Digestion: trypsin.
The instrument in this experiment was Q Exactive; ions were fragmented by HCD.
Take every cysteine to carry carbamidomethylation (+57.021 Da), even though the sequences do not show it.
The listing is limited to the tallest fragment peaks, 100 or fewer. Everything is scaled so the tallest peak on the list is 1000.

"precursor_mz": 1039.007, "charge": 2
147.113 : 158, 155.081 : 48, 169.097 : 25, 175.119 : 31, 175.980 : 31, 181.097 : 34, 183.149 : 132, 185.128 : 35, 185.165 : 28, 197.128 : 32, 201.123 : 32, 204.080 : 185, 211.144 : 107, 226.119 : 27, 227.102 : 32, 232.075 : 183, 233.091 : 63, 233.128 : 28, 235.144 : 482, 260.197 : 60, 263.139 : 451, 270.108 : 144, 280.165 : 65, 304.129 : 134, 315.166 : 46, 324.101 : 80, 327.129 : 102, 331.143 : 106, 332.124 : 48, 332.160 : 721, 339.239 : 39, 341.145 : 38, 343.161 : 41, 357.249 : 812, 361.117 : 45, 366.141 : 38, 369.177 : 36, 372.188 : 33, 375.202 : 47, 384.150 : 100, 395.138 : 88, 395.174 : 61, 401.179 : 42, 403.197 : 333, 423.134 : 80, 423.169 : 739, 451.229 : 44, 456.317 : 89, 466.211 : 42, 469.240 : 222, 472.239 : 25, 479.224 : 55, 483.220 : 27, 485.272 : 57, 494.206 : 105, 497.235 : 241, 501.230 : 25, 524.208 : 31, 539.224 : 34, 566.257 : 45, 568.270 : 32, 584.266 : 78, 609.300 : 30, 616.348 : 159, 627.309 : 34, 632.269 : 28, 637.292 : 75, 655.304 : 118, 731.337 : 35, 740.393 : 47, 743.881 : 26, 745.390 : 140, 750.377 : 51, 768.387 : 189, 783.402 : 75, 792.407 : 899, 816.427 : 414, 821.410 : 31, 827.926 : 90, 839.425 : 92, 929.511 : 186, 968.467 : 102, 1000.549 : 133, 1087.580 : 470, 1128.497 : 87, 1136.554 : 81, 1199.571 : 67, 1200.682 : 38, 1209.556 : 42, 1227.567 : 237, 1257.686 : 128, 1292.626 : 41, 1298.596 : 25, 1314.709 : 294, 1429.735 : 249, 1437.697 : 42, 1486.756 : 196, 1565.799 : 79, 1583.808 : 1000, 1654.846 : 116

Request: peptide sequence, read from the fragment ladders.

Precursor at m/z 1039.007 and 2+, hence neutral mass 2075.999 Da.

The y series is read from the C-terminus and starts from water plus a proton (19.018):
y1 147.113: +128.095 = K
y2 260.197: +113.084 = L/I
y3 357.249: +97.052 = P
y4 456.317: +99.068 = V
y5 616.348: +160.031 = C(+57.02)
y6 745.390: +129.042 = E
y7 816.427: +71.037 = A
y8 929.511: +113.084 = L/I
y9 1000.549: +71.038 = A
y10 1087.580: +87.031 = S
y12 1257.686: +170.106 = a gap (could be A + V, or G + L/I, in either order)
y13 1314.709: +57.023 = G
y14 1429.735: +115.026 = tentatively D
y15 1486.756: +57.021 = G
y16 1583.808: +97.052 = P
y17 1654.846: +71.038 = A
From the final y ion to the whole peptide (MH+): 422.16 = a gap, left open

b series, read from the N-terminus, starting from a proton (1.007):
b2 263.139: +262.132 = a gap (could be V + Y, in either order)
b3 423.169: +160.030 = C(+57.02)
b4 494.206: +71.037 = A

Reading, N- to C-terminus: [262.132]CAPG[115.026]G[170.106]SALAECVPLK (unresolved stretches are given as masses). Leu and Ile weigh the same, so both are written L.

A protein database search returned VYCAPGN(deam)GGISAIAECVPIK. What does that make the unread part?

Gap 262.132 -> VY (262.132)
Gap 115.026 -> N(deam) (115.027)
Gap 170.106 -> GI (170.106)
Calculated mass 2076.002 Da; observed 2075.999 Da.

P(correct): 0.99
Labelled peaks:
y1	147.113
y2	260.197
y3	357.249
y4	456.317
y5	616.348
y6	745.390
y7	816.427
y8	929.511
y9	1000.549
y10	1087.580
y12	1257.686
y13	1314.709
y14	1429.735
y15	1486.756
y15^2	743.881
y16	1583.808
y16^2	792.407
y17	1654.846
y17^2	827.926
b2	263.139
b3	423.169
b4	494.206
y3-H2O	339.239
y16-H2O	1565.799
y16-H2O^2	783.402
a2	235.144
a3	395.174
a4	466.211
PG internal	155.081
AP internal	169.097
PI-CO internal	183.149
AI internal	185.128
VP internal	197.128
IS internal	201.123
CA-CO internal	204.080
PI internal	211.144
APG internal	226.119
CA internal	232.075
PGN(deam) internal	270.108
GGIS internal	315.166
YC internal	324.101
PGN(deam)G internal	327.129
APGN(deam) internal	341.145
N(deam)GGI internal	343.161
AEC internal	361.117
PGN(deam)GG internal	384.150
YCA internal	395.138
PGN(deam)GGI internal	497.235